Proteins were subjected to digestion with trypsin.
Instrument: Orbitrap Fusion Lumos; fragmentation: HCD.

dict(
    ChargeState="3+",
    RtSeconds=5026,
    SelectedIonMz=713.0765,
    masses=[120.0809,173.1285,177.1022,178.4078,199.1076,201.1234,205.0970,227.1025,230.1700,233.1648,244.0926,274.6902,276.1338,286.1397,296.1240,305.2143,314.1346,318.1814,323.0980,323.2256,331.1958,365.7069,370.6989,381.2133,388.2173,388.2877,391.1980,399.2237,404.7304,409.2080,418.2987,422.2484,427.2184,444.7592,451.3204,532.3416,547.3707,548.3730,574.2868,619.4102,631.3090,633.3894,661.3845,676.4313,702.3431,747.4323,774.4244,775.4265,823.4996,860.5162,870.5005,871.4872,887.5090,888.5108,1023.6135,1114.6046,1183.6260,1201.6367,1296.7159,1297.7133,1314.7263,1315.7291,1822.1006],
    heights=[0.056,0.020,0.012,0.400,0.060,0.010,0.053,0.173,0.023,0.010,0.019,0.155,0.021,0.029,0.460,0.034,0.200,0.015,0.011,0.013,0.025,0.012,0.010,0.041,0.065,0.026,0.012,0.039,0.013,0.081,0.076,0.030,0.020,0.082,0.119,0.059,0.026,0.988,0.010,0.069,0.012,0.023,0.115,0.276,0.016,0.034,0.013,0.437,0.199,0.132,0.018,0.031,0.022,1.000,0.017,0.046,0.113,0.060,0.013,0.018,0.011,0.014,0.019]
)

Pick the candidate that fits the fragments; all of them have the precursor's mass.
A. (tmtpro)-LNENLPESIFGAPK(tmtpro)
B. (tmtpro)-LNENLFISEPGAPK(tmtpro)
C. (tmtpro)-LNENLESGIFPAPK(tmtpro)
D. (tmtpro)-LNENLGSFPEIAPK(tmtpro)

Answer: A
The matched b and y ions number 15 for A, 10 for B, 9 for C and 9 for D.

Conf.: 0.99
Peak assignments:
  120.0809 immonium F
  173.1285 int(SI-28)
  177.1022 int(FG-28)
  199.1076 int(PE-28)
  201.1234 int(SI)
  205.0970 int(FG)
  227.1025 int(PE)
  244.0926 int(NE)
  274.6902 y2^2
  276.1338 int(FGA)
  296.1240 int(PES-18)
  305.2143 whole tag
  314.1346 int(PES)
  318.1814 int(IFG)
  418.2987 b1
  427.2184 int(LPES)
  451.3204 y1
  532.3416 b2
  548.3730 y2
  574.2868 int(PESIF)
  619.4102 y3
  631.3090 int(PESIFG)
  633.3894 a3
  661.3845 b3
  676.4313 y4
  747.4323 a4
  775.4265 b4
  823.4996 y5
  860.5162 a5
  870.5005 b5-18
  871.4872 b5-17
  888.5108 b5
  1023.6135 y7
  1114.6046 b7
  1183.6260 b8-18
  1201.6367 b8
  1296.7159 b9-18
  1297.7133 b9-18 M+1
  1314.7263 b9
  1315.7291 b9 M+1